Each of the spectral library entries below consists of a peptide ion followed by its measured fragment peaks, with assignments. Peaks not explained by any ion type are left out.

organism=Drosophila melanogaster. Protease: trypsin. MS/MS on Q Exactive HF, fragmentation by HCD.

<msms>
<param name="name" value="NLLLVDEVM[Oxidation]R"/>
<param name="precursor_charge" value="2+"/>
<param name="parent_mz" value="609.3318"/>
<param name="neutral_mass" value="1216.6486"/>
<mz>86.097 175.120 199.181 200.140 227.176 228.135 341.219 344.147 550.265 601.297 665.292 700.363 764.363 813.449 877.449 926.536 990.530</mz>
<height>100 11 7 58 8 36 40 9 9 12 15 23 33 35 38 27 52</height>
<label>"imm(L/I)" "y1" "int(LL-CO)" "a2" "int(LL)" "b2" "b3" "int(VDE)" "y4" "y5-CH4SO" "y5" "y6-CH4SO" "y6" "y7-CH4SO" "y7" "y8-CH4SO" "y8"</label>
</msms>
Confidence: 99%

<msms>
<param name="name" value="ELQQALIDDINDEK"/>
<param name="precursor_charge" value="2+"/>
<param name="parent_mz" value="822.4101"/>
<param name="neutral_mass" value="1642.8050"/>
<mz>215.139 225.124 257.124 353.184 370.208 371.194 481.238 499.251 505.225 552.281 570.293 618.310 692.342 733.338 848.361 961.448 1074.535 1145.577 1256.601 1273.626</mz>
<height>21 16 16 43 16 17 17 10 20 37 14 23 23 33 78 100 84 68 29 28</height>
<label>"a2" "b2-H2O" "int(QQ)" "b3-H2O" "int(LQQ)" "b3" "b4-H2O" "b4" "y4" "b5-H2O" "b5" "y5" "y12-H2O++" "y6" "y7" "y8" "y9" "y10" "y11-NH3" "y11"</label>
</msms>
Confidence: 99%

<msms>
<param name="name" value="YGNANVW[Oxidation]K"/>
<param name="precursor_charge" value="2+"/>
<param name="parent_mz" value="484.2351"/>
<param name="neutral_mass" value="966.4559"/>
<mz>72.082 84.081 87.056 129.103 130.087 136.076 147.113 193.097 221.093 331.178 335.135 349.190 562.300 747.379 804.405</mz>
<height>14 10 6 13 11 100 20 9 9 6 5 17 5 11 20</height>
<label>"imm(V)" "imm(K-NH3)" "imm(N)" "y1-H2O" "y1-NH3" "imm(Y)" "y1" "a2" "b2" "y2-H2O" "b3" "y2" "y4" "y6" "y7"</label>
</msms>
Confidence: 90%